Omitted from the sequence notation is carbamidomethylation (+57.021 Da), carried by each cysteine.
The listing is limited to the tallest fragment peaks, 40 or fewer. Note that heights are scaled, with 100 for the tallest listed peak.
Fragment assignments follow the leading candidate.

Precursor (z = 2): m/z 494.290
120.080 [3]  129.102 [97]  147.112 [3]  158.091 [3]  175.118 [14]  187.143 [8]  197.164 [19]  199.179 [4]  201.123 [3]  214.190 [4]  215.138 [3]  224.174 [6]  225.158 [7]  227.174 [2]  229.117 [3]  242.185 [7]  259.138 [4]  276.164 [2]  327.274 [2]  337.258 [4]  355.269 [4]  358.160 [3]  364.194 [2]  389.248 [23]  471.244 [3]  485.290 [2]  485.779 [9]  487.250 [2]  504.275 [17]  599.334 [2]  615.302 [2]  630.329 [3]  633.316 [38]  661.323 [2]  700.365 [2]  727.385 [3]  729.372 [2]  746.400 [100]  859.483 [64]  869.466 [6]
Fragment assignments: 175.12 y1, 276.16 y2, 389.25 y3, 504.28 y4, 633.32 y5, 746.40 y6, 859.48 y7, 242.19 b2, 355.27 b3, 599.33 b5, 158.09 y1-NH3, 259.14 y2-NH3, 487.25 y4-NH3, 615.30 y5-H2O, 729.37 y6-NH3, 224.17 b2-H2O, 225.16 b2-NH3, 337.26 b3-H2O, 214.19 a2, 327.27 a3, 485.29 precursor-H2O++, 485.78 precursor-NH3++, 187.14 int(LT-CO), 199.18 int(LI-CO), 201.12 int(DL-CO), 215.14 int(LT), 227.17 int(LI), 229.12 int(DL), 358.16 int(IED), 471.24 int(LIED)
Peptide: KLIEDLTR
Confidence: firm, 99%
PTMs: none
Theoretical neutral mass: 986.5760 Da
Bonds covered: 7 of 7
Observed mass: 986.565 Da
Residues whose order the peaks leave open: none

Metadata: Protease for the digest: trypsin. Instrument used: Orbitrap Exploris 480. Fragmentation used: HCD.